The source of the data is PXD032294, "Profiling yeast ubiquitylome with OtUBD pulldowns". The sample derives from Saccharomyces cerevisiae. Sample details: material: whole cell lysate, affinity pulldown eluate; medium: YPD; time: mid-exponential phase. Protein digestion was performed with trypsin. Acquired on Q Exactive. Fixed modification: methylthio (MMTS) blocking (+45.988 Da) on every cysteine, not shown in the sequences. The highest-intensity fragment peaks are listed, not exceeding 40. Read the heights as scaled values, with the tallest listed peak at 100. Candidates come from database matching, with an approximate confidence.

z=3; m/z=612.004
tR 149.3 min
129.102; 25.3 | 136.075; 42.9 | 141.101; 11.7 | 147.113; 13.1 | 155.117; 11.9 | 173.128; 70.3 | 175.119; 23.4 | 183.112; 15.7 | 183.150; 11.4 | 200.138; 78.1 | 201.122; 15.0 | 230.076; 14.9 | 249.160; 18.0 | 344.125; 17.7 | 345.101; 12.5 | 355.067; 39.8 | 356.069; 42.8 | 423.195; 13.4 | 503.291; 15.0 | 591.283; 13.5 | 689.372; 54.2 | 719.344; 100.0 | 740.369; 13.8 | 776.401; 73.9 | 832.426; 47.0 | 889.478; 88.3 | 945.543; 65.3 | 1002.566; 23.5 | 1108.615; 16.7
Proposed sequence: HGVEPAQLIISWSIQR
Estimated probability: 99%
Not ruled out: none close
Modifications: none; Monoisotopic mass: 1832.9897 Da; Explained intensity: 56%; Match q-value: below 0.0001; Source protein: Aldehyde reductase YPR1 (YPR1, Q12458); Protein positions: 242-257; Taxon: Saccharomyces cerevisiae; Order not fixed by the main ion series: H1-E4, P5-A6, S13-Q15
Fragment ions:
129.102; 25.3 <?> | 136.075; 42.9 <?> | 141.101; 11.7 <?> | 147.113; 13.1 <?> | 155.117; 11.9 <?> | 173.128; 70.3 <int. IS-CO> | 175.119; 23.4 <y_1> | 183.112; 15.7 <int. IS-H2O> | 183.150; 11.4 <?> | 200.138; 78.1 <?> | 201.122; 15.0 <int. IS> | 230.076; 14.9 <?> | 249.160; 18.0 <?> | 344.125; 17.7 <?> | 345.101; 12.5 <?> | 355.067; 39.8 <?> | 356.069; 42.8 <?> | 423.195; 13.4 <b_4> | 503.291; 15.0 <y_4> | 591.283; 13.5 <b_6> | 689.372; 54.2 <y_5> | 719.344; 100.0 <b_7> | 740.369; 13.8 <?> | 776.401; 73.9 <y_6> | 832.426; 47.0 <b_8> | 889.478; 88.3 <y_7> | 945.543; 65.3 <?> | 1002.566; 23.5 <y_8> | 1108.615; 16.7 <?>